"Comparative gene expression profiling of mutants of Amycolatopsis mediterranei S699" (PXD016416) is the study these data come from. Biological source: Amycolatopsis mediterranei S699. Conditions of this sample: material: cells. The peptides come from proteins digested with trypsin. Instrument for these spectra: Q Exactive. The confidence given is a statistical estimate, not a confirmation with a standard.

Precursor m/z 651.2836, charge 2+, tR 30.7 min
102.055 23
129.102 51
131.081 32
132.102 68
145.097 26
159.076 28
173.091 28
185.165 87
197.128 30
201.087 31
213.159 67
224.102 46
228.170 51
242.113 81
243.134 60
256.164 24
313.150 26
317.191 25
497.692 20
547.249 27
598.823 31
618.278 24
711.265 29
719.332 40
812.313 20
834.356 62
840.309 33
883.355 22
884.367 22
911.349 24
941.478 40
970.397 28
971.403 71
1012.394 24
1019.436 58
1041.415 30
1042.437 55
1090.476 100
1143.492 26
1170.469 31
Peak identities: 242.113 is b3-H2O, 971.403 is y9, 132.102 is y1, 243.134 is y2-H2O, 1042.437 is y10, 131.081 is a2, 1170.469 is b12, 1041.415 is b11, 159.076 is b2, 970.397 is b10, 1143.492 is y11, 313.150 is b4-H2O, 102.055 is immonium E, 884.367 is y8
Match: GTTASNDHGEAEI, probability 99%
Modified residues: none
Chemical formula: C51H80N16O24
Intensity explained: 36%
Cleavages seen: 7 of 12
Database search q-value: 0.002
Order not shown by the fragments: G1-T2, N6-E10